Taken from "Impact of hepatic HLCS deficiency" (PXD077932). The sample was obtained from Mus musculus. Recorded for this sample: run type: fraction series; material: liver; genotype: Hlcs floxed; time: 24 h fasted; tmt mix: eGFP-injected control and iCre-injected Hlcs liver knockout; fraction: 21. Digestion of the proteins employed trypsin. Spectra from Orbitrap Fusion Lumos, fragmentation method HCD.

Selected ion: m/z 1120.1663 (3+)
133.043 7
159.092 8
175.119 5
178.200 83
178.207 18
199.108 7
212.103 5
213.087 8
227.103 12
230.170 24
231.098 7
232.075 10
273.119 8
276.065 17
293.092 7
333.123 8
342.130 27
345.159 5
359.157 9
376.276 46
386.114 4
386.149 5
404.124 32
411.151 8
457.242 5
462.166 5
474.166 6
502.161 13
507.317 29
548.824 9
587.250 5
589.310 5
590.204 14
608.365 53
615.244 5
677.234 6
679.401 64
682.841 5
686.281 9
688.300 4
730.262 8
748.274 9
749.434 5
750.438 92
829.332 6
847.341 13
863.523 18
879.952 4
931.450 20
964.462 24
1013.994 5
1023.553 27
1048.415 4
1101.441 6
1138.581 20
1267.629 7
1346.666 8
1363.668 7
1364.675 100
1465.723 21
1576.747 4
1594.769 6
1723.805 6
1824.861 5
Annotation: y1 376.276; y2 507.317; y3 608.365; y4 679.401; y5 750.438; y6 863.523; y7 1023.553; y8 1138.581; y9 1267.629; y10 1364.675; y10^2 682.841; y11 1465.723; y12 1594.769; y13 1723.805; y14 1824.861; b2 276.065; b3 404.124; b4 590.204; b5 677.234; b6 748.274; b7 847.341; b10 1048.415; y10-H2O 1346.666; y12-H2O 1576.747; b3-H2O 386.114; b6-H2O 730.262; b7-H2O 829.332; b11-H2O 1101.441; a1 133.043; TP internal 199.108; TE-H2O internal 213.087; PE internal 227.103; TE internal 231.098; AC(+57.02) internal 232.075; SGGA internal 273.119; C(+57.02)AT internal 333.123; PED internal 342.130; LAC(+57.02) internal 345.159; C(+57.02)ATE internal 462.166; PEDC(+57.02) internal 502.161; PEDC(+57.02)I internal 615.244; PEDC(+57.02)IA internal 686.281; immonium W 159.092; tag ion 230.170
Best hit: C(+57.02)DQWSAVSGGALAC(+57.02)ATEETPEDC(+57.02)IAATMK(+229.16)
How sure: confident, 99%
Lower-ranked matches: nothing close
Cleavages seen: 21 of 28
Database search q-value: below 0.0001
Measured neutral mass: 3357.477 Da